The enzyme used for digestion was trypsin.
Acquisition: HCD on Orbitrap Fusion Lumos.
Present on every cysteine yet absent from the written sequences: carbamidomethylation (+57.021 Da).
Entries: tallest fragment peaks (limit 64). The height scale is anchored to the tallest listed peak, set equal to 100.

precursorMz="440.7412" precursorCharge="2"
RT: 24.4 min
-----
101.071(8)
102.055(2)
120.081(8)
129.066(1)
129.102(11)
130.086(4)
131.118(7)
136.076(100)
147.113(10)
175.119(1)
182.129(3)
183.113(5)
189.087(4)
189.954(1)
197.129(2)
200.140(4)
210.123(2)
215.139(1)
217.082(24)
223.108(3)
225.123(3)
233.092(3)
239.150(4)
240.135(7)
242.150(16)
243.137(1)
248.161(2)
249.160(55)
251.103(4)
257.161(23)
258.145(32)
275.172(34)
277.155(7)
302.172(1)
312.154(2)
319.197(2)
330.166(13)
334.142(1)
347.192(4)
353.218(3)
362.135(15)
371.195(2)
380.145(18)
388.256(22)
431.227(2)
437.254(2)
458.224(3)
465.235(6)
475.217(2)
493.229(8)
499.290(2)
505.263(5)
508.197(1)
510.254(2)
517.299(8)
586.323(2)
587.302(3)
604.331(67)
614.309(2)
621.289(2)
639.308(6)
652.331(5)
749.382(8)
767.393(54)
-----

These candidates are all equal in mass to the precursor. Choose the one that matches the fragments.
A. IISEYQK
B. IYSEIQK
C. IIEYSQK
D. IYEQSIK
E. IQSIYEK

B; IYSEIQK. b and y ion matches: 3 for A, 8 for B, 3 for C, 5 for D and 3 for E.

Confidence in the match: confident
Interpreted peaks: 147.113 y1 | 275.172 y2 | 388.256 y3 | 517.299 y4 | 604.331 y5 | 767.393 y6 | 277.155 b2 | 493.229 b4 | 129.102 y1-H2O | 130.086 y1-NH3 | 257.161 y2-H2O | 258.145 y2-NH3 | 499.290 y4-H2O | 586.323 y5-H2O | 587.302 y5-NH3 | 749.382 y6-H2O | 475.217 b4-H2O | 249.160 a2 | 465.235 a4 | 189.087 internal SE-CO | 217.082 internal SE | 223.108 internal YS-CO | 233.092 internal YS-H2O | 242.150 internal IQ | 251.103 internal YS | 312.154 internal SEI-H2O | 330.166 internal SEI | 362.135 internal YSE-H2O | 371.195 internal EIQ | 380.145 internal YSE | 458.224 internal SEIQ | 101.071 imm(Q) | 102.055 imm(E) | 136.076 imm(Y)